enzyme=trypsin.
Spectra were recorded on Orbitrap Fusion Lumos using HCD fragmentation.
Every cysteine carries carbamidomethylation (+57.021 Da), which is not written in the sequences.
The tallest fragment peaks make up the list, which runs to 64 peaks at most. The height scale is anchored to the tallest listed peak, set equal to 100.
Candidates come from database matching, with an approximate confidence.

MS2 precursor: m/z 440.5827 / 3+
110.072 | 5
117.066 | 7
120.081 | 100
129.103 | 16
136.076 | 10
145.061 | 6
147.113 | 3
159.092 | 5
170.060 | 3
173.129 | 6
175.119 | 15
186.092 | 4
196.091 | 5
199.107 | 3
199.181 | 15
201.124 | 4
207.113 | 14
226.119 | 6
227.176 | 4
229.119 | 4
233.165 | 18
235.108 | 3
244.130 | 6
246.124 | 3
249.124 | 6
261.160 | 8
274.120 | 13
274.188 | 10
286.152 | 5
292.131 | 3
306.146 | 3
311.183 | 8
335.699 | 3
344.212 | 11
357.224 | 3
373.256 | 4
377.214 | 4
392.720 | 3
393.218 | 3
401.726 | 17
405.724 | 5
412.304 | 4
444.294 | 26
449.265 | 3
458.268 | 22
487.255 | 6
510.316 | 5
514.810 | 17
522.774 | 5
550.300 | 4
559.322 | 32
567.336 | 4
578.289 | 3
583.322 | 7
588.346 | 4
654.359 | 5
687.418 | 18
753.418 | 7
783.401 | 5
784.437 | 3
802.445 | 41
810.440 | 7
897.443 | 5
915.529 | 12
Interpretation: none found
Observed mass: 1318.726 Da